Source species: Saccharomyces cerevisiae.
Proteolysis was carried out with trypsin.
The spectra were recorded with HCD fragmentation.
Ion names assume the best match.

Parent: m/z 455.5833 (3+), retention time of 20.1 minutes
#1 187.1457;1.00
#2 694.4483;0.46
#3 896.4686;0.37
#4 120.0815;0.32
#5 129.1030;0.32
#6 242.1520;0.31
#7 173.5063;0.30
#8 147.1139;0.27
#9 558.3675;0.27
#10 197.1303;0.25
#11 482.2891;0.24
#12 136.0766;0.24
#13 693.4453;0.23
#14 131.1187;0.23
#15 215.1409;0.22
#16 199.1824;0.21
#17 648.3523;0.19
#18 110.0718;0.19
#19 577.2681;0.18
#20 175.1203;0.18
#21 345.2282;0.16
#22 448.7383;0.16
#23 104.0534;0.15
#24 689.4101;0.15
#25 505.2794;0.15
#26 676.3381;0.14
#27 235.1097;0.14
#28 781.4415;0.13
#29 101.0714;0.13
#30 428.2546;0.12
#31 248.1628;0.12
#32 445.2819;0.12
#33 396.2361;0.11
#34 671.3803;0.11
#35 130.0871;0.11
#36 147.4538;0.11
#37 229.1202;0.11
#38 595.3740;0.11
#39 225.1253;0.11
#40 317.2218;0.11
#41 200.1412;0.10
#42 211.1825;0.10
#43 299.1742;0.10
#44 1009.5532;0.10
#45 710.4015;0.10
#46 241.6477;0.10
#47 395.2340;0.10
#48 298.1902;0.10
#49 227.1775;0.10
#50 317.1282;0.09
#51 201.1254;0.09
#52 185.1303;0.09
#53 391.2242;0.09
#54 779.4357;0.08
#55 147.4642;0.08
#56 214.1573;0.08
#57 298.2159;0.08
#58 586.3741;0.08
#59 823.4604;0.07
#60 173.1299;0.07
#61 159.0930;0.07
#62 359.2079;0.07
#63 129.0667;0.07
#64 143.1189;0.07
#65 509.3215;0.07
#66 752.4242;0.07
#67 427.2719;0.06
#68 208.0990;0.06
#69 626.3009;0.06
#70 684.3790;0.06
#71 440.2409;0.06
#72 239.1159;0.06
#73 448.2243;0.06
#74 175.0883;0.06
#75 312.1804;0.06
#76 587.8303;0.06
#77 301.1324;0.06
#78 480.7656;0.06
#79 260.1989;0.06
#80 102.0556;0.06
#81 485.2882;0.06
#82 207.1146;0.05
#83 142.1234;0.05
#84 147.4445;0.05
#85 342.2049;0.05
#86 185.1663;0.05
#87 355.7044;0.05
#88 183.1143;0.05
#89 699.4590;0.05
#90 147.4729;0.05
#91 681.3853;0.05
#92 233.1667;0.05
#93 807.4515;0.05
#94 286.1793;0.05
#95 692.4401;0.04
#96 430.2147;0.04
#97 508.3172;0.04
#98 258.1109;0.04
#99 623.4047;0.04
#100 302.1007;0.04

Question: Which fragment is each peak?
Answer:
147.1139 y(1) +K
260.1989 y(2) +I
317.2218 y(3) +G
445.2819 y(4) +Q
558.3675 y(5) +L
689.4101 y(6) +M
448.2243 b(4)
577.2681 b(5) +E
676.3381 b(6) +V
129.1030 y(1)-H2O
130.0871 y(1)-NH3
427.2719 y(4)-H2O
428.2546 y(4)-NH3
430.2147 b(4)-H2O
101.0714 Q immonium
102.0556 E immonium
104.0534 M immonium
120.0815 F immonium

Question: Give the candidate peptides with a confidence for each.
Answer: GDKFEVMLQGIK
Chance of being right: 99%

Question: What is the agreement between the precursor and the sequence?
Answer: The m/z should be 455.5796 in theory, so the error is +8.1 ppm.

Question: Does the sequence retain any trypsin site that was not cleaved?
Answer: 1, namely after K3.

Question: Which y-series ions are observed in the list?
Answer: y1, y2, y3, y4, y5 and y6.

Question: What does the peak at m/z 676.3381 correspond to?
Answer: The signal at m/z 676.3381 corresponds to b(6), namely the first 6 residues (GDKFEV), charge 1+.